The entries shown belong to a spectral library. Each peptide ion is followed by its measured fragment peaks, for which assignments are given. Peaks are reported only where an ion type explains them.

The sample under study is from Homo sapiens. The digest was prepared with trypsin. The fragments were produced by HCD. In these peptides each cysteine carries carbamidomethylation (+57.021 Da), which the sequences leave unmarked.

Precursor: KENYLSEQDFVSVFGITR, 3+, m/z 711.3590
mz 120.081 intens 26 [imm(F)]
mz 159.113 intens 6 [int. VS-CO]
mz 175.119 intens 4 [y1]
mz 187.108 intens 5 [int. VS]
mz 217.082 intens 2 [int. SE]
mz 219.149 intens 4 [int. FV-CO]
mz 244.092 intens 5 [int. EN]
mz 247.144 intens 3 [int. FV]
mz 276.166 intens 10 [y2]
mz 297.174 intens 2 [y5(2+)]
mz 389.251 intens 6 [y3]
mz 439.757 intens 3 [y8(2+)]
mz 446.271 intens 40 [y4]
mz 460.168 intens 7 [int. SEQD]
mz 535.250 intens 5 [b4]
mz 545.743 intens 2 [b9-NH3(2+)]
mz 554.250 intens 9 [b9(2+)]
mz 593.340 intens 70 [y5]
mz 619.270 intens 5 [b10-NH3(2+)]
mz 627.786 intens 6 [b10(2+)]
mz 648.333 intens 17 [b5]
mz 668.312 intens 2 [b11-H2O(2+)]
mz 677.313 intens 7 [b11(2+)]
mz 692.407 intens 21 [y6]
mz 717.354 intens 2 [b6-H2O]
mz 720.831 intens 4 [b12(2+)]
mz 721.336 intens 5 [b12(2+) iso1]
mz 735.370 intens 7 [b6]
mz 761.362 intens 2 [b13-H2O(2+)]
mz 761.863 intens 4 [b13-NH3(2+)]
mz 779.440 intens 100 [y7]
mz 864.408 intens 7 [b7]
mz 878.510 intens 30 [y8]
mz 992.463 intens 5 [b8]
mz 1025.573 intens 5 [y9]
mz 1107.496 intens 25 [b9]
mz 1254.562 intens 17 [b10]
mz 1255.561 intens 17 [b10 iso1]
mz 1353.632 intens 4 [b11]
mz 1354.639 intens 5 [b11 iso1]
mz 1422.661 intens 3 [b12-H2O]
mz 1423.661 intens 5 [b12-H2O iso1]
Reliability: very strong, 99%

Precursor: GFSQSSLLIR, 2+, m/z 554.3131
mz 120.081 intens 43 [imm(F)]
mz 175.119 intens 29 [y1]
mz 177.102 intens 86 [a2]
mz 205.097 intens 30 [b2]
mz 216.098 intens 32 [int. SQ]
mz 274.119 intens 5 [b3-H2O]
mz 288.204 intens 4 [y2]
mz 292.129 intens 7 [b3]
mz 399.745 intens 5 [y7-H2O(2+)]
mz 401.287 intens 5 [y3]
mz 443.260 intens 17 [y8-H2O(2+)]
mz 601.402 intens 34 [y5]
mz 688.434 intens 100 [y6]
mz 799.466 intens 9 [y7-NH3]
mz 816.496 intens 40 [y7]
mz 903.524 intens 66 [y8]
Reliability: very strong, 99%